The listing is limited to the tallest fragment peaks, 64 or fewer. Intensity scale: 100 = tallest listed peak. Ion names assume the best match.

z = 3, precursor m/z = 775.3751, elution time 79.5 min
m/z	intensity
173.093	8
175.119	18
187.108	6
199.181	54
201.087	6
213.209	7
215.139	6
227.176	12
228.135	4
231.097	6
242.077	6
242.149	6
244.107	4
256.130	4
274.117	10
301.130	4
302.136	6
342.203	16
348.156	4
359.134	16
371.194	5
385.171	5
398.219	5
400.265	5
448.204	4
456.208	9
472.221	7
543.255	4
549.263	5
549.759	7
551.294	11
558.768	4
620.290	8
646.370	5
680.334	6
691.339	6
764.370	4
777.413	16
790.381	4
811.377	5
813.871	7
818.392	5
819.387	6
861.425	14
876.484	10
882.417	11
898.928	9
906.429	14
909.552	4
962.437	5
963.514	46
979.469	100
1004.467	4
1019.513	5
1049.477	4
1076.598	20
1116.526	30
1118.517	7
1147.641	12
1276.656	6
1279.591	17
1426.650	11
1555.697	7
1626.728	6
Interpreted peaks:
int AE-CO	173.093
y1	175.119
a2	199.181
int AE	201.087
b2	227.176
int GLA	242.149
int WG	244.107
int YH	301.130
b3	342.203
int AEF	348.156
int DWG	359.134
int GLAE	371.194
int IDWG	472.221
y9-H2O²⁺	549.759
y4	551.294
y9²⁺	558.768
y5	680.334
y6	811.377
y13²⁺	813.871
y7	882.417
y15²⁺	898.928
y8-NH3	962.437
y8	979.469
y17²⁺	1049.477
y9	1116.526
y10	1279.591
y11	1426.650
y12	1555.697
y13	1626.728
Ranked matches:
1) LIDWGLAEFYHPAMEYNVR (secure, 99%)
Mods: none; Mass error: -2.6 ppm; Matched intensity: 58%; Cleavages seen: 14 of 18; Neutral mass: 2323.103 Da; Residues the ladder does not order: G5-L6, Y16-V18

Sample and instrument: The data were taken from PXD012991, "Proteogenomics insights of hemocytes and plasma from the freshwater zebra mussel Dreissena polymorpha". Species of origin: Dreissena polymorpha. The proteins underwent trypsin digestion. Acquired on Q Exactive.